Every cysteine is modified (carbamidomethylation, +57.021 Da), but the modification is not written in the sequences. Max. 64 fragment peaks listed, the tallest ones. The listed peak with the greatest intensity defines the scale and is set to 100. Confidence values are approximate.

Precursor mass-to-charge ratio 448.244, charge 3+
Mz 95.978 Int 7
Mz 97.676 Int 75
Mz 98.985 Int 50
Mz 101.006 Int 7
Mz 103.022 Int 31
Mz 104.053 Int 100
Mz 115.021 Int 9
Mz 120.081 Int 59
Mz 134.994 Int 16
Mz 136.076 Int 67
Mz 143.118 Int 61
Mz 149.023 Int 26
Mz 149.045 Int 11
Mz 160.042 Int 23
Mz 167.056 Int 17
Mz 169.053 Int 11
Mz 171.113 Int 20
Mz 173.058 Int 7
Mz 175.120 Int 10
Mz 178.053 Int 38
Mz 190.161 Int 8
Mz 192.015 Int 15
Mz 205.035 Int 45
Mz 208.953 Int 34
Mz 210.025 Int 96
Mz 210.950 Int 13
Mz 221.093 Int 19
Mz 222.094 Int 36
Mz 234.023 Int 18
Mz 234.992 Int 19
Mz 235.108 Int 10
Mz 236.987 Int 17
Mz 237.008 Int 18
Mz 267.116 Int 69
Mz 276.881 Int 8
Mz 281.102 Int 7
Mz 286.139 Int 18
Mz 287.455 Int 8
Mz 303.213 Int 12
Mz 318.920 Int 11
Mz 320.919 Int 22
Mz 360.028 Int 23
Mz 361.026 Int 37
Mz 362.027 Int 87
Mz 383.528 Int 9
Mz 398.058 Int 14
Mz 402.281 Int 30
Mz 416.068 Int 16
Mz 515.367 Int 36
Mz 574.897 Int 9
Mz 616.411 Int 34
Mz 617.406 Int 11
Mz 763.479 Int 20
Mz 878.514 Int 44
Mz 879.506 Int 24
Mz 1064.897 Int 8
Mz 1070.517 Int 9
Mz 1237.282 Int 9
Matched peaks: 303.213 (y2) | 402.281 (y3) | 515.367 (y4) | 616.411 (y5) | 763.479 (y6) | 878.514 (y7) | 267.116 (a2) | 286.139 (int GLD) | 104.053 (imm M) | 120.081 (imm F) | 136.076 (imm Y)
Best match: MYGLDFTLVRK (0.99)
PTMs: none
Molecular formula: C62H99N15O16S
Intensity explained: 31%

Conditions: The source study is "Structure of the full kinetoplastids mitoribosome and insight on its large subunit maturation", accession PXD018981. Organisms in this study: Leishmania tarentolae and Trypanosoma cruzi cruzi. The protease used was trypsin. Data were collected with HCD fragmentation on Q Exactive.